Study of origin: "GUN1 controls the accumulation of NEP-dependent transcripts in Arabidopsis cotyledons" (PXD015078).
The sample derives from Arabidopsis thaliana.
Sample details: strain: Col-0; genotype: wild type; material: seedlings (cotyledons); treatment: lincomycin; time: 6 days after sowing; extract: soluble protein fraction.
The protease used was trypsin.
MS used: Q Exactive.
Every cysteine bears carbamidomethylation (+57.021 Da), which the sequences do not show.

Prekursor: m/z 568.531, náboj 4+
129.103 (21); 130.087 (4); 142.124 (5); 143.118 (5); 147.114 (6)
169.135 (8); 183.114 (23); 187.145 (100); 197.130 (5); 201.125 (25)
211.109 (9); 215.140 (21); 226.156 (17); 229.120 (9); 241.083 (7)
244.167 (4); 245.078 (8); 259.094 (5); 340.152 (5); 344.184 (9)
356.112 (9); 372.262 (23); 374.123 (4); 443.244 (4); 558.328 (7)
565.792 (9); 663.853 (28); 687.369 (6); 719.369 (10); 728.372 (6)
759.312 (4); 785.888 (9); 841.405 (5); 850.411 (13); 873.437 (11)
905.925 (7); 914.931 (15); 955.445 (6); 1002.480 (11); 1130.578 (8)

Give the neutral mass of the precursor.
2270.095 Da, from (m/z − 1.00728) × 4.

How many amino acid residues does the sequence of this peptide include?
Residue count: 20.

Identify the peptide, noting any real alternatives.
TIEVEEDEPVKEGEEGEPKK (prob. 99%)

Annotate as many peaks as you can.
y1-H2O (129.103), y1-NH3 (130.087), y1 (147.114), a2 (187.145), b2-H2O (197.130), EV-CO internal (201.125), EV-H2O internal (211.109), b2 (215.140), PK internal (226.156), EV internal (229.120), EE-H2O internal (241.083), ED internal (245.078), EE internal (259.094), b3 (344.184), EED-H2O internal (356.112), y3 (372.262), EED internal (374.123), y5 (558.328), y10++ (565.792), y12++ (663.853), y6 (687.369), y13-H2O++ (719.369), y13++ (728.372), y14++ (785.888), y15-H2O++ (841.405), y15++ (850.411), y8 (873.437), y16-H2O++ (905.925), y16++ (914.931), y9 (1002.480), y10 (1130.578)

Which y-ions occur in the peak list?
y1, y3, y5, y6, y8, y9, y10, y12, y13, y14, y15 and y16.

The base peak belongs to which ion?
The annotation at m/z 187.145 is a2, which stands for the first 2 residues (TI), charge 1+, minus CO.

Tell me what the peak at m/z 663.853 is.
The signal at m/z 663.853 corresponds to y12++, namely the last 12 residues (PVKEGEEGEPKK), charge 2+.

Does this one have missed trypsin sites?
2 in total, after K11 and K19.